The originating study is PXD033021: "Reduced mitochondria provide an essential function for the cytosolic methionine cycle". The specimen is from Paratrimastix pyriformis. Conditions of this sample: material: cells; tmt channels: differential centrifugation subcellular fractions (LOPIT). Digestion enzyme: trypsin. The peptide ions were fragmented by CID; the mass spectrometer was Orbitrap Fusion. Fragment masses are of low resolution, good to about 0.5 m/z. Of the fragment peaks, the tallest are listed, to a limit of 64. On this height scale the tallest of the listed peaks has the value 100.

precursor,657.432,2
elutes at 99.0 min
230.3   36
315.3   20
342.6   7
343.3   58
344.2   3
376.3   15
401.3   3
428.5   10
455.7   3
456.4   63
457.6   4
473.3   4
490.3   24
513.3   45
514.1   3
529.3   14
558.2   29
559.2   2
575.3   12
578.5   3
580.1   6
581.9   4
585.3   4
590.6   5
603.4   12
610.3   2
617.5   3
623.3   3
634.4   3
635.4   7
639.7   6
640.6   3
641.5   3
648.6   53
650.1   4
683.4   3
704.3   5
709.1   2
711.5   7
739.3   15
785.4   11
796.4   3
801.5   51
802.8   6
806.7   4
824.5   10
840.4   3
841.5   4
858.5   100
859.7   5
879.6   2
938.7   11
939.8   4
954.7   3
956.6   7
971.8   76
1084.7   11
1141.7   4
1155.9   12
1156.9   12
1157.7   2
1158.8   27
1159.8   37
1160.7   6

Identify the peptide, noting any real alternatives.
[+229.1629]-LLGPTLNK[+229.1629]
ID confidence: 99%

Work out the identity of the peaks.
315.3,a1
343.3,b1
376.3,y1
401.3,y5++
456.4,b2
473.3,y2-NH3
490.3,y2
513.3,b3
603.4,y3
610.3,b4
648.6,p-H2O++
683.4,a5
711.5,b5
801.5,y5
806.7,b6-H2O
824.5,b6
840.4,y6-H2O
841.5,y6-NH3
858.5,y6
859.7,y6 isotope
938.7,b7
939.8,b7 isotope
971.8,y7

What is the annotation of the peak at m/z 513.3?
It is b3 at m/z 513.3: the first 3 residues (LLG), charge 1+.